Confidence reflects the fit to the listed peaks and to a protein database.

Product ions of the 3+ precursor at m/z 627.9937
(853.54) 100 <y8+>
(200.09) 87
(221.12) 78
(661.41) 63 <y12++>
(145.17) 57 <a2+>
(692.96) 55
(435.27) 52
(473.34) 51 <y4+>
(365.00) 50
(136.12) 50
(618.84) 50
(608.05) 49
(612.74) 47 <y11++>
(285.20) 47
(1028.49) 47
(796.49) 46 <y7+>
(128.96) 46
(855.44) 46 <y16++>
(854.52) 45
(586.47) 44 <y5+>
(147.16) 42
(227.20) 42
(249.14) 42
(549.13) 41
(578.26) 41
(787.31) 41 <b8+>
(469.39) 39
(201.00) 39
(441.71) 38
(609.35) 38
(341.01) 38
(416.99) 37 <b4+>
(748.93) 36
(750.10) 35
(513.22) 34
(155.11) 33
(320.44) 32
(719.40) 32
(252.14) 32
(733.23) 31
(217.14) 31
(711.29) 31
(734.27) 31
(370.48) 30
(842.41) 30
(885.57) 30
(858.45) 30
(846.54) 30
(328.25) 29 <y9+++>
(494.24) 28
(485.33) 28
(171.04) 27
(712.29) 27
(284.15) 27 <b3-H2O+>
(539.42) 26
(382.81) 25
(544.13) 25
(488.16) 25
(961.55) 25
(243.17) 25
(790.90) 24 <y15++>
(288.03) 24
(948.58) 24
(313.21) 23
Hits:
1) ATEDGSPENKGPLLINAR | 0.99
PTMs: none
Formula: C79H132N24O29
Share of listed intensity explained: 24%
Neutral mass: 1880.959 Da
Residues the ladder does not order: A1-T2, G5-S6, P12-L13, I15-R18

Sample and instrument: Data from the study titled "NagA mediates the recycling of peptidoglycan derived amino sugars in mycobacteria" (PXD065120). Sampled organism(s): Mycolicibacterium smegmatis. Conditions of this sample: material: whole cells; medium: Middlebrook 7H9; time: mid-exponential phase (OD600 0.8); genotype: nagA deletion mutant. Proteins were digested with trypsin. Instrument: Orbitrap Fusion. Fragment masses are of low resolution, good to about 0.5 m/z.